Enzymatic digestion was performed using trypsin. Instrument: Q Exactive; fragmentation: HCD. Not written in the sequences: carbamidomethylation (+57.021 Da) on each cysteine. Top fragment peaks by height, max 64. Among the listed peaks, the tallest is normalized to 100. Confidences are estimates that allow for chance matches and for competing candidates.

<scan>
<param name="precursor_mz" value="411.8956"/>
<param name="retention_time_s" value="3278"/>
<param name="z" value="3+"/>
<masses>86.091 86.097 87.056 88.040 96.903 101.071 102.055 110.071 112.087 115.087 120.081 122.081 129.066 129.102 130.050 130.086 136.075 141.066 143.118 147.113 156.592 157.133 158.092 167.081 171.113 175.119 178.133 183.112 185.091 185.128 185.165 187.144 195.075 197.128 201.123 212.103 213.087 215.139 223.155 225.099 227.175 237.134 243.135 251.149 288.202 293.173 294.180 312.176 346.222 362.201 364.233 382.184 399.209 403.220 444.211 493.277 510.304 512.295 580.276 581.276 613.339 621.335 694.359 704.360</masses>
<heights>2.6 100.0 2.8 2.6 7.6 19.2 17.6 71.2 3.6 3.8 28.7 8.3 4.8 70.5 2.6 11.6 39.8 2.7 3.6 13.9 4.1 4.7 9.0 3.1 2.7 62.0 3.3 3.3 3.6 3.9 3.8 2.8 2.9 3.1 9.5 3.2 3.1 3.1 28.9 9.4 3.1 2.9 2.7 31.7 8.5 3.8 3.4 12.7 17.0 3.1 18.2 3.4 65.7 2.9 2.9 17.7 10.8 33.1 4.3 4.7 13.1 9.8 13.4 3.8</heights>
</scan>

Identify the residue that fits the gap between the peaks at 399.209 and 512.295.
gap=113.086; residue=leucine or isoleucine (L/I); residue mass=113.084

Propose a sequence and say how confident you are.
HIIEQTLSHR (99%)

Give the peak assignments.
86.10 imm L/I | 110.07 imm H | 399.21 y3 | 175.12 y1 | 512.30 y4 | 251.15 b2 | 223.16 a2 | 101.07 imm Q | 364.23 b3 | 493.28 b4 | 102.06 imm E | 346.22 b3-H2O | 613.34 y5 | 312.18 y2 | 621.34 b5 | 201.12 int(LS) | 225.10 int(SH) | 158.09 y1-NH3 | 156.59 y2 2+ | 112.09 imm R-NH3 | 382.18 y3-NH3 | 183.11 int(LS-H2O) | 227.18 int(II) | 197.13 int(TL-H2O) | 362.20 y6-H2O 2+ | 215.14 int(TL) | 187.14 int(TL-CO) | 243.14 int(IE)